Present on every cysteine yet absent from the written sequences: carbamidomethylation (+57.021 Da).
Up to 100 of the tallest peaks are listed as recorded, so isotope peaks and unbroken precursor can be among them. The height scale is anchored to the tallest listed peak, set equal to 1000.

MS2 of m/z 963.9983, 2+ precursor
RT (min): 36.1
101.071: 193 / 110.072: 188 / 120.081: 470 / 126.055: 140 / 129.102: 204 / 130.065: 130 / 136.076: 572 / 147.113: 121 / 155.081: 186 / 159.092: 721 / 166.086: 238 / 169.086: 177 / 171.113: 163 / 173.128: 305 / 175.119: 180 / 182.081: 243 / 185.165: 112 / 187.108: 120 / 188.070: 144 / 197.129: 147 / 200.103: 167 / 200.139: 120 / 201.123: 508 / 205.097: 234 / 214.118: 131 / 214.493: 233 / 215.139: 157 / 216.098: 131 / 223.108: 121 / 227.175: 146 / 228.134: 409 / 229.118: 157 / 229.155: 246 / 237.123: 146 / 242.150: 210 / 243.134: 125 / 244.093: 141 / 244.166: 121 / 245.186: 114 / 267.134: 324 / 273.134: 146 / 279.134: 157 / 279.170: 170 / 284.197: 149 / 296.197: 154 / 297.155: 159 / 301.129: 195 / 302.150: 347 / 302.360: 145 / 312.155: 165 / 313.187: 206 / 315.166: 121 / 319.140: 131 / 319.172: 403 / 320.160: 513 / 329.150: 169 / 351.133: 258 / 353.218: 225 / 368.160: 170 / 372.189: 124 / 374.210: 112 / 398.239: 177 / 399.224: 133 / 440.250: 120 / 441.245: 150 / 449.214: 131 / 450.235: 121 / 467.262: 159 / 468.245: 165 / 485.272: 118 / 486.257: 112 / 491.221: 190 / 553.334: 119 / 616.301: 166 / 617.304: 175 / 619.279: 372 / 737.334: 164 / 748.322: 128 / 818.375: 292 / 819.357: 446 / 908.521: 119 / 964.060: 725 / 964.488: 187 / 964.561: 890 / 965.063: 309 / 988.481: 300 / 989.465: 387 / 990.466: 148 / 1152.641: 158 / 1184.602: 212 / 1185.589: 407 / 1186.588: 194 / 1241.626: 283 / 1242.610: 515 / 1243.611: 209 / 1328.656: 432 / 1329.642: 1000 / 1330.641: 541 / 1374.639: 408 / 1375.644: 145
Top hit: LGLNSISGPVGIAQ(deam)GAGDSGR (high, 99%)
Elemental formula: C80H135N25O30
Monoisotopic mass: 1925.9807 Da
Error: +0.7 ppm
Intensity explained: 30%
Backbone bonds with an ion: 14 of 20
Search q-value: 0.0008
Precursor neutral mass: 1925.982 Da
Identified fragments: 1329.642 -> y15; 1330.641 -> y15 isotope; 1242.610 -> y14; 819.357 -> y9; 1185.589 -> y13; 319.172 -> y3; 989.465 -> y11; 619.279 -> y7; 302.150 -> y3-NH3; 242.150 -> internal GIA; 1243.611 -> y14 isotope; 1186.588 -> y13 isotope; 491.221 -> y5; 175.119 -> y1; 398.239 -> b4; 468.245 -> b5-NH3; 171.113 -> b2; 297.155 -> internal LNS-H2O; 467.262 -> b5-H2O; 284.197 -> b3; 990.466 -> y11 isotope; 244.093 -> internal AGD; 748.322 -> y8; 372.189 -> internal GLNS; 315.166 -> internal LNS; 485.272 -> b5

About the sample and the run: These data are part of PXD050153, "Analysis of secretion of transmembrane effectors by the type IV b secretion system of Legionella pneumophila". organism=Legionella pneumophila. Proteins were proteolysed with trypsin. Recorded with HCD fragmentation (instrument: Q Exactive).